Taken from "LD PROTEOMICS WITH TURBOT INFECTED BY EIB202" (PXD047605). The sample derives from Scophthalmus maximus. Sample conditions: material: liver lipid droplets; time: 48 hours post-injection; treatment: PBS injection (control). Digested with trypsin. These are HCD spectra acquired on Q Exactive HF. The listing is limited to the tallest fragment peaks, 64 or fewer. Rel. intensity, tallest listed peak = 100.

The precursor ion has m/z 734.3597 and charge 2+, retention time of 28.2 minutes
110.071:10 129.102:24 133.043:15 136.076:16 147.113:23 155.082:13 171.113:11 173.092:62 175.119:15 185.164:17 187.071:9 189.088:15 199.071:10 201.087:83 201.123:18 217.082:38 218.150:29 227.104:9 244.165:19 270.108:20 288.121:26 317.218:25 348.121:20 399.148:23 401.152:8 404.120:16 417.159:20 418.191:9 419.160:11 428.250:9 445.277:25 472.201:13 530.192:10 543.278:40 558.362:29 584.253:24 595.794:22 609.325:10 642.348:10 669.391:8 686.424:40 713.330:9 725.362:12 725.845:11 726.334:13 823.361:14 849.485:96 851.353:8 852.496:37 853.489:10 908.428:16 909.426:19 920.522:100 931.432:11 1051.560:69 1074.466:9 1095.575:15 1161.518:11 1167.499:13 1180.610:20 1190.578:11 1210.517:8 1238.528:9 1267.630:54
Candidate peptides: {"AESEMAYQLQVAK": "high"}
Modifications: none
Monoisotopic mass: 1466.7075 Da
Precursor error: -1.8 ppm
Matched intensity: 67%
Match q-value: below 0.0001
Order taken from the database: A1-E2
Peak labels:
- 147.113: y1+
- 218.150: y2+
- 317.218: y3+
- 445.277: y4+
- 558.362: y5+
- 686.424: y6+
- 849.485: y7+
- 920.522: y8+
- 1051.560: y9+
- 1180.610: y10+
- 1267.630: y11+
- 201.087: b2+
- 288.121: b3+
- 417.159: b4+
- 129.102: y1-H2O+
- 201.123: y2-NH3+
- 428.250: y4-NH3+
- 669.391: y6-NH3+
- 270.108: b3-H2O+
- 399.148: b4-H2O+
- 530.192: b5-H2O+
- 173.092: a2+
- 725.362: precursor-H2O++
- 725.845: precursor-NH3++
- 171.113: int. VA
- 189.088: int. ES-CO
- 199.071: int. ES-H2O
- 217.082: int. ES
- 348.121: int. SEM
- 419.160: int. SEMA
- 136.076: immonium Y
Probable co-eluting peptide: VLC[+57.0215]GGEPIVPSDPK, 2+, precursor 734.38. Ions: y2+ 244.165, y5+ 543.278, y6+ 642.348, b7+ 713.330, y11+ 1095.575